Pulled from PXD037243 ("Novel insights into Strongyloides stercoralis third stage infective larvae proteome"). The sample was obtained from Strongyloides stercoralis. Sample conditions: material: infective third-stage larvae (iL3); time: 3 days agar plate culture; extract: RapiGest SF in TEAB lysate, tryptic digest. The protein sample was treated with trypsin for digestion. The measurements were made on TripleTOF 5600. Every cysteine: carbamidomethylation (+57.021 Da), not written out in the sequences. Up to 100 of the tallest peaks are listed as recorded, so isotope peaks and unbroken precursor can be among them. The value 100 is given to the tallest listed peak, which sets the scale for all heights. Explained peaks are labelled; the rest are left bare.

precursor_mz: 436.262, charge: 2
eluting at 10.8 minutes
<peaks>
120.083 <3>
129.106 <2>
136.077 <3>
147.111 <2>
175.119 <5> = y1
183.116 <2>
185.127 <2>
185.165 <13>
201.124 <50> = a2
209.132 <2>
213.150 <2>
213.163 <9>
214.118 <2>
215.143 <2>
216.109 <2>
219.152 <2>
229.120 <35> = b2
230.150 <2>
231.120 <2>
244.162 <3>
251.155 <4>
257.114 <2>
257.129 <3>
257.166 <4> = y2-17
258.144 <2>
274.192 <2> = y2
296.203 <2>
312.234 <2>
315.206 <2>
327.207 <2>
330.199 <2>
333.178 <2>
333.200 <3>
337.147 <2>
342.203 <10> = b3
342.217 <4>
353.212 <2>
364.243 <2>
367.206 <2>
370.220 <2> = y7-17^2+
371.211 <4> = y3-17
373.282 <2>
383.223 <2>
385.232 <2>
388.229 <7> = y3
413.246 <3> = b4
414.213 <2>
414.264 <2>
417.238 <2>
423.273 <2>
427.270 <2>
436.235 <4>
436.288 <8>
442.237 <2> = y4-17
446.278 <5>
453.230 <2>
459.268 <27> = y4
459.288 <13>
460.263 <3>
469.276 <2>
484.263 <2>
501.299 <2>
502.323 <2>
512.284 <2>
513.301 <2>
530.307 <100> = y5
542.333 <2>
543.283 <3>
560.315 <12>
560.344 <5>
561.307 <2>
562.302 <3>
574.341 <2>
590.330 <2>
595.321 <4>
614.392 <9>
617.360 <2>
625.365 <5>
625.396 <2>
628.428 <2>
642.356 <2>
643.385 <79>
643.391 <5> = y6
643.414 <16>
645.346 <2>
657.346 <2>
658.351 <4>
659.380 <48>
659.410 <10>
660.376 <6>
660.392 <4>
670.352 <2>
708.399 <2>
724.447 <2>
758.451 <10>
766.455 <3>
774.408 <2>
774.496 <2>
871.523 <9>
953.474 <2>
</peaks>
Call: DLLAANVR (prob. 90%)
Modified residues: none
Formula: C37H66N12O12
Calculated mass: 870.4923 Da
From protein: Malate dehydrogenase (A0A0K0DVV0)
Protein positions: 99-106
Order not fixed by the main ion series: D1-L2